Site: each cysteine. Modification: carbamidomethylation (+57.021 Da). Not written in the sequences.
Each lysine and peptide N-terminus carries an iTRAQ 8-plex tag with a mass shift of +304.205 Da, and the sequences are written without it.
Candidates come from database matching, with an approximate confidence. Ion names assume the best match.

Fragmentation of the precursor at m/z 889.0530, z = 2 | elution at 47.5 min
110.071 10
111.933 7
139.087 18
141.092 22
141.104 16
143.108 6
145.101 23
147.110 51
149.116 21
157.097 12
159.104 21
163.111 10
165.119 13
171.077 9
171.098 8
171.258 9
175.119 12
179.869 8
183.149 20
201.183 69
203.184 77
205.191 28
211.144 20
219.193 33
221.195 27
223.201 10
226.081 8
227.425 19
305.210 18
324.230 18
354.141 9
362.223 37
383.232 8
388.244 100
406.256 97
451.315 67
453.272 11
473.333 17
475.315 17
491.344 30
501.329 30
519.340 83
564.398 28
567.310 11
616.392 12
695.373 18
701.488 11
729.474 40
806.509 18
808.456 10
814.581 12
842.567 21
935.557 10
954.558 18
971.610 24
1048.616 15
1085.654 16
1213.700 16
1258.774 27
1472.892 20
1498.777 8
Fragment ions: 451.32 [y1 +K], 564.40 [y2 +I], 806.51 [y4 +NQ], 935.56 [y5 +E], 1048.62 [y6 +L], 1258.77 [y8 +PL], 406.26 [b1 +T], 519.34 [b2 +L], 616.39 [b3 +P], 729.47 [b4 +L], 842.57 [b5 +L], 971.61 [b6 +E], 1085.65 [b7 +N], 1213.70 [b8 +Q], 501.33 [b2-H2O], 491.34 [a2], 567.31 [int PLLEN], 305.21 [cleaved tag]
Suggested sequence: TLPLLENQIK, probability 99%
Formula: C67[13C]14H141N19[15N]2O22
Calculated monoisotopic mass: 1776.0970 Da
Error: -3.1 ppm
Explained intensity: 38%
Measured neutral mass: 1776.091 Da

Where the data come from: The sample comes from Capra hircus. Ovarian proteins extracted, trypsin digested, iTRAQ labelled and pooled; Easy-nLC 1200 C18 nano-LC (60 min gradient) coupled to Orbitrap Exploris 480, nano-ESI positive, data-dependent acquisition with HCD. Experimental condition: strain: Anhui white goat; material: ovary; itraq mix: prepubertal and pubertal ovaries. Proteins were subjected to digestion with trypsin.